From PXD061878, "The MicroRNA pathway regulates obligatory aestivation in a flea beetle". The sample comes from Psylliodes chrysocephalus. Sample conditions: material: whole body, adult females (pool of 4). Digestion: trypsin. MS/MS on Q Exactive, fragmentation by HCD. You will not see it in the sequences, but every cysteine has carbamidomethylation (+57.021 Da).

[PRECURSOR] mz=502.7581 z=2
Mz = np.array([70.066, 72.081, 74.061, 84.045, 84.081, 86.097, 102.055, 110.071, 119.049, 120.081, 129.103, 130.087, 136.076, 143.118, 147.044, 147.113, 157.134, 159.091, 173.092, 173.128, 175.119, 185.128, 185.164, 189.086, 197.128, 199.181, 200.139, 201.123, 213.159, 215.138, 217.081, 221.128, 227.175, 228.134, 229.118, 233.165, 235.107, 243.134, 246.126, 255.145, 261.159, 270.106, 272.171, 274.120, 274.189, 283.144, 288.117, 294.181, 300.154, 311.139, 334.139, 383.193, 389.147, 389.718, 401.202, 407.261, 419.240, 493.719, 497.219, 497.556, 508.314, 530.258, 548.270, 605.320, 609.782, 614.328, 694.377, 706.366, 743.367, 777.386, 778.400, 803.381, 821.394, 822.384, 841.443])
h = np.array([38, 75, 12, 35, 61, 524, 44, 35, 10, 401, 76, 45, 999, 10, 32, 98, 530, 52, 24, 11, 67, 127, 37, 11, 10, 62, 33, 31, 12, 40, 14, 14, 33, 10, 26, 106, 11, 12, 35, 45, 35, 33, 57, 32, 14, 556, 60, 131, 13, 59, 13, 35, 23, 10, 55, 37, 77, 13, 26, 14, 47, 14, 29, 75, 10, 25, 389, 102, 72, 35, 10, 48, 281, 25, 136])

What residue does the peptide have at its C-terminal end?
That is lysine (K).

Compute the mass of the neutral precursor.
It comes to 1003.502 Da, via (m/z − 1.00728) × 2.

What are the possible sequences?
1. YFGETLFK	0.99

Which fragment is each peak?
136.076 Imm-Y | 283.144 a2+ | 86.097 Imm-L/I | 120.081 Imm-F | 694.377 y6+ | 841.443 y7+ | 294.181 y2+ | 233.165 internal-LF-CO | 147.113 y1+ | 129.103 y1-H2O+ | 84.081 Imm-K-NH3 | 288.117 internal-GET | 311.139 b2+ | 508.314 y4+ | 130.087 y1-NH3+ | 102.055 Imm-E | 215.138 internal-TL | 407.261 y3+ | 261.159 internal-LF | 84.045 Imm-E-H2O | 270.106 internal-GET-H2O | 334.139 internal-FGE | 74.061 Imm-T | 197.128 internal-TL-H2O
Another precursor seems to contribute: AIDTWFPR, 2+, precursor 503.26. Ions: 175.119 y1+ | 185.128 b2+ | 272.171 y2+ | 300.154 b3+ | 401.202 b4+ | 419.240 y3+ | 605.320 y4+ | 706.366 y5+ | 821.394 y6+